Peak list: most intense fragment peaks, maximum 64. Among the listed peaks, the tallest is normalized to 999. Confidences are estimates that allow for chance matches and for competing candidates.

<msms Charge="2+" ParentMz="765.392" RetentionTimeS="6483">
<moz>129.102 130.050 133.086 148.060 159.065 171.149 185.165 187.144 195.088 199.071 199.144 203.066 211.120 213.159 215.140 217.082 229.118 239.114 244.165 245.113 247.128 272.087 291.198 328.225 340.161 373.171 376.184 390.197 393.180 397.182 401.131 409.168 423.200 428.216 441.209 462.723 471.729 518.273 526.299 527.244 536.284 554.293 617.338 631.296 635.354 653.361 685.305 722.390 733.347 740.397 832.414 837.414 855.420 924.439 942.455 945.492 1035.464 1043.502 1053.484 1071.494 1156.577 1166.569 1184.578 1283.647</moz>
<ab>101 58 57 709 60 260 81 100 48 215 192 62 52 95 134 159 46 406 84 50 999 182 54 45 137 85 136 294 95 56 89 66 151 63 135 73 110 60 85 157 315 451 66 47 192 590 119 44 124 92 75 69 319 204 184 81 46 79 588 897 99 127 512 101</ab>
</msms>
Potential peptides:
1. THTTIVSDSELVVE, probability 0.99
Modified residues: none | Formula: C65H108N16O26 | Calculated mass: 1528.7621 Da | From protein: Aspergillopepsin, putaitve (AFUA_7G01200, Q4WAG2) | Location: 261-274 | Observed mass: 1528.769 Da | Termini: one end was not made by the enzyme
Annotated peaks: 130.050 [y1-H2O], 148.060 [y1], 171.149 [int(VV-CO)], 185.165 [int(IV-CO)], 187.144 [int(TI-CO)], 199.071 [int(SE-H2O)], 199.144 [int(VV)], 203.066 [int(SD)], 211.120 [a2], 213.159 [int(IV)], 215.140 [int(TI)], 217.082 [int(SE)], 229.118 [y2-H2O], 239.114 [b2], 247.128 [y2], 340.161 [b3], 423.200 [b4-H2O], 428.216 [b8(2+)], 441.209 [b4], 462.723 [b9-H2O(2+)], 471.729 [b9(2+)], 526.299 [a5], 527.244 [b10-H2O(2+)], 536.284 [b5-H2O], 554.293 [b5], 635.354 [b6-H2O], 653.361 [b6], 740.397 [b7], 837.414 [b8-H2O], 855.420 [b8], 924.439 [b9-H2O], 942.455 [b9], 1043.502 [a10], 1053.484 [b10-H2O], 1071.494 [b10], 1156.577 [a11], 1166.569 [b11-H2O], 1184.578 [b11], 1283.647 [b12]

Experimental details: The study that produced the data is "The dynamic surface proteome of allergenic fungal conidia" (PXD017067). Sample conditions: strain: CEA10; material: resting conidia. Proteins were proteolysed with trypsin. Acquisition instrument: Q Exactive.